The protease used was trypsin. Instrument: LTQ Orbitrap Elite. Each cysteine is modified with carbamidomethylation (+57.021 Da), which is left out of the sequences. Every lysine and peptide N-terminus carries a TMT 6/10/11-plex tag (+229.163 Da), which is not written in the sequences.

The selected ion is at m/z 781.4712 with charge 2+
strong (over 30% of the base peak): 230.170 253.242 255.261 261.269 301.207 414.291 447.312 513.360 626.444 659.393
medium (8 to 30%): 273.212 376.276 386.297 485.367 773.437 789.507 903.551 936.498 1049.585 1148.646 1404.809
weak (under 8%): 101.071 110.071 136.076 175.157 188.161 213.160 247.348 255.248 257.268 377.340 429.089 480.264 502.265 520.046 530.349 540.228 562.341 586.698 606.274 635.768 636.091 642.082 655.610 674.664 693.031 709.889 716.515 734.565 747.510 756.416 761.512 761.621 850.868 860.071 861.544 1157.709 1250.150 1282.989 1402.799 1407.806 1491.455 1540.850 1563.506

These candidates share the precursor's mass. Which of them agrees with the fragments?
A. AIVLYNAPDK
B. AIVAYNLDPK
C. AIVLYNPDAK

(C)
Count of matched b and y ions: 12 for A, 6 for B and 14 for C.

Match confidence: high
Fragment assignments:
376.276	y1
447.312	y2
562.341	y3
659.393	y4
773.437	y5
936.498	y6
1049.585	y7
1148.646	y8
301.207	b1
414.291	b2
513.360	b3
626.444	b4
789.507	b5
903.551	b6
756.416	y5-NH3
273.212	a1
386.297	a2
485.367	a3
761.512	a5
213.160	IV internal
136.076	imm(Y)
230.170	whole tag